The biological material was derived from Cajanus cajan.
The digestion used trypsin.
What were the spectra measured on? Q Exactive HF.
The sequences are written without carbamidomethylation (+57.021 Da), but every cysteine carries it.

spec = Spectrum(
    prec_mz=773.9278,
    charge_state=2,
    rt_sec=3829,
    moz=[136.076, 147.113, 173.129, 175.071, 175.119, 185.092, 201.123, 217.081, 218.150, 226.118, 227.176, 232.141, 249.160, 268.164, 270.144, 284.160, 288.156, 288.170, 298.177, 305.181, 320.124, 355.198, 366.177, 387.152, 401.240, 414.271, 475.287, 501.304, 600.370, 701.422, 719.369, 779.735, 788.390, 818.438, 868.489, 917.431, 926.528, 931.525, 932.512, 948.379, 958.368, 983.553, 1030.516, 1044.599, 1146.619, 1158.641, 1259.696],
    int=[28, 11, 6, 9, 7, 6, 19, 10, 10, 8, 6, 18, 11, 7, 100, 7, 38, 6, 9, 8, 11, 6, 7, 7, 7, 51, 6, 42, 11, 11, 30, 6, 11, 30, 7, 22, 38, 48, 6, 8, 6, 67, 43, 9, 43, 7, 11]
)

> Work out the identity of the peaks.
136.076 is imm Y; 147.113 is y1; 175.071 is b2; 185.092 is internal SP; 201.123 is y2-NH3; 218.150 is y2; 226.118 is internal PQ; 227.176 is internal II; 268.164 is internal PVA; 270.144 is b3-H2O; 284.160 is internal VSP; 288.156 is b3; 355.198 is internal SPVA; 401.240 is b4; 414.271 is y4; 501.304 is y5; 600.370 is y6; 701.422 is y7; 926.528 is y9; 983.553 is y10; 1146.619 is y11; 1259.696 is y12

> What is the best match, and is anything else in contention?
SSIIYGPQTVSPVAK
Certainty: 99%
Alternative assignments: n/a

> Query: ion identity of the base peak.
m/z 270.144, ion b3-H2O, the first 3 residues (SSI), charge 1+ after loss of water.